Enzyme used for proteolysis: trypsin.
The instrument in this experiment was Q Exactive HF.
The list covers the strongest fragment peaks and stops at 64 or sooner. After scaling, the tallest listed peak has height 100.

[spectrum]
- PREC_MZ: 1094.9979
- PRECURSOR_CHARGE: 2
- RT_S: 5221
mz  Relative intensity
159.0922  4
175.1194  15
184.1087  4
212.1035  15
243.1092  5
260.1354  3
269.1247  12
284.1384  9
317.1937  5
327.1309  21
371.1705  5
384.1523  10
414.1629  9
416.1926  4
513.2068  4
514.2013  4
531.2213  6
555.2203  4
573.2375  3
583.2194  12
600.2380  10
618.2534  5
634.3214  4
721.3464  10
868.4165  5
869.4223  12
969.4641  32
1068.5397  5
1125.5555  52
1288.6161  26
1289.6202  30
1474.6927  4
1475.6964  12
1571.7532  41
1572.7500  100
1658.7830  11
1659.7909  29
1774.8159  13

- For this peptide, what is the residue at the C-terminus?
  R, that is, arginine.

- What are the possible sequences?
  FGPNDSPWYGVTFSSTEAAR
Confidence: near certain, 99%

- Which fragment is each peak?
  m/z 175.1194: y1
m/z 317.1937: y3
m/z 634.3214: y6
m/z 721.3464: y7
m/z 868.4165: y8
m/z 969.4641: y9
m/z 1068.5397: y10
m/z 1125.5555: y11
m/z 1288.6161: y12
m/z 1474.6927: y13
m/z 1571.7532: y14
m/z 1658.7830: y15
m/z 416.1926: b4
m/z 531.2213: b5
m/z 618.2534: b6
m/z 284.1384: b3-H2O
m/z 513.2068: b5-H2O
m/z 600.2380: b6-H2O
m/z 184.1087: internal PN-CO
m/z 212.1035: internal PN
m/z 269.1247: internal GPN
m/z 327.1309: internal PND
m/z 371.1705: internal SPW
m/z 384.1523: internal GPND
m/z 414.1629: internal PNDS
m/z 159.0922: imm(W)
m/z 1289.6202: y12 iso1